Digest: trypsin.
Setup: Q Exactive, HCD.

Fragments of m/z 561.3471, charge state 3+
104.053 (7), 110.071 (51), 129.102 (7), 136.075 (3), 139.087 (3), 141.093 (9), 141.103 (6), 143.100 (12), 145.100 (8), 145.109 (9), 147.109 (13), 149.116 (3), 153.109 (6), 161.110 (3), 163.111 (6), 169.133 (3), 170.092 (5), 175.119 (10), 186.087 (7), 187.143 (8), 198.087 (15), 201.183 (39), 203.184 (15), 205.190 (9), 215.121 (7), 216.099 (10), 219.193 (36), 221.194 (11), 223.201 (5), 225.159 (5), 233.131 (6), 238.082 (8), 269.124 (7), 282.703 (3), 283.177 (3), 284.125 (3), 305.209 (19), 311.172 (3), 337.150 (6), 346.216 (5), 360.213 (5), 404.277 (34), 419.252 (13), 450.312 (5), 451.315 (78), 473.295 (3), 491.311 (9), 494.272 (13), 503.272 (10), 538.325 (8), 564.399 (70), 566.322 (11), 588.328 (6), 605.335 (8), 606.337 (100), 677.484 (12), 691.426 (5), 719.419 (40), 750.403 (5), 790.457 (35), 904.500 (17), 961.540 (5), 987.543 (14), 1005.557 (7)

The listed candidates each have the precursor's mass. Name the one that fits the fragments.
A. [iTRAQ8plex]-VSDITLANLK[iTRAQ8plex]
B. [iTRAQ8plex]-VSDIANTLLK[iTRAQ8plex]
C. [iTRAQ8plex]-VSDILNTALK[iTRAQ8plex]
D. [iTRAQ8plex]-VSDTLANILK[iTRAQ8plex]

(B)

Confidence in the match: secure
Fragment ions:
451.315: y1
564.399: y2
282.703: y2++
677.484: y3
404.277: b1
491.311: b2
606.337: b3
719.419: b4
790.457: b5
904.500: b6
1005.557: b7
473.295: b2-H2O
588.328: b3-H2O
987.543: b7-H2O
691.426: a4
186.087: internal AN
198.087: internal NT-H2O
216.099: internal NT
305.209: cleaved tag